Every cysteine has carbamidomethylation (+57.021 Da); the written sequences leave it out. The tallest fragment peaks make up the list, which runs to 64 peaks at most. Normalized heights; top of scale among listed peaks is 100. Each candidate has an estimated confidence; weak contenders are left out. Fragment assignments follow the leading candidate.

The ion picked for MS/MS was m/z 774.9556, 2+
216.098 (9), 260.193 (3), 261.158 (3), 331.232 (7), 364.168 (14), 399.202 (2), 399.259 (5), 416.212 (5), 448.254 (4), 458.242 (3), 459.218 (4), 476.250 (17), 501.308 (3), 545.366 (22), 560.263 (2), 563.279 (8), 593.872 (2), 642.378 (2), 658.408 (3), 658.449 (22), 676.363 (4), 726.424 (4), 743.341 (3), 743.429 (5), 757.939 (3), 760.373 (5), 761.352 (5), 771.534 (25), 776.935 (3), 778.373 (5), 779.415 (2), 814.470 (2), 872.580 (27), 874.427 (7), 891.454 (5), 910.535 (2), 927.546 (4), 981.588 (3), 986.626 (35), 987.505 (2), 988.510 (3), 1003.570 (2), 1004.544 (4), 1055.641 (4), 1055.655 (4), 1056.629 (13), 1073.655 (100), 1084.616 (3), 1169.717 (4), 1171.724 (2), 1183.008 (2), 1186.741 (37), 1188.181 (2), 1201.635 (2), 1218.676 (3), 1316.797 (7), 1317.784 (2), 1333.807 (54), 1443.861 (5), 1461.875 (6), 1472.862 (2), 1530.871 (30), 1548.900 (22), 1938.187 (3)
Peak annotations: y2 260.193, y3 331.232, y4 545.366, y5 658.449, y6 771.534, y7 872.580, y8 986.626, y9 1073.655, y10 1186.741, y10^2 593.872, y11 1333.807, y12 1461.875, b2 216.098, b4 476.250, b5 563.279, b7 778.373, b8 891.454, b9 1004.544, b10 1218.676, y9-H2O 1055.641, y9-NH3 1056.629, y10-NH3 1169.717, y11-H2O^2 658.408, y12-H2O 1443.861, b4-H2O 458.242, b4-NH3 459.218, b7-NH3 761.352, b8-NH3 874.427, b9-NH3 987.505, b10-NH3 1201.635, a4 448.254, precursor 1548.900, int. FL 261.158, int. IK(hib)A 399.259, int. LSNT 416.212
First choice: SQFLSNTIIK(hib)ALK
Conf.: 90%
PTMs: hydroxyisobutyrylation on K10
Chemical formula: C71H121N17O21
Matched intensity: 80%
Organism: Mus musculus
Measured neutral mass: 1547.897 Da

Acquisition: The sample is from Mus musculus. Recorded for this sample: material: kidney. Digestion protease: trypsin. The instrument used was timsTOF Pro. These are deconvoluted peaks, so an ion of higher charge, the precursor included, can appear at its 1+ m/z.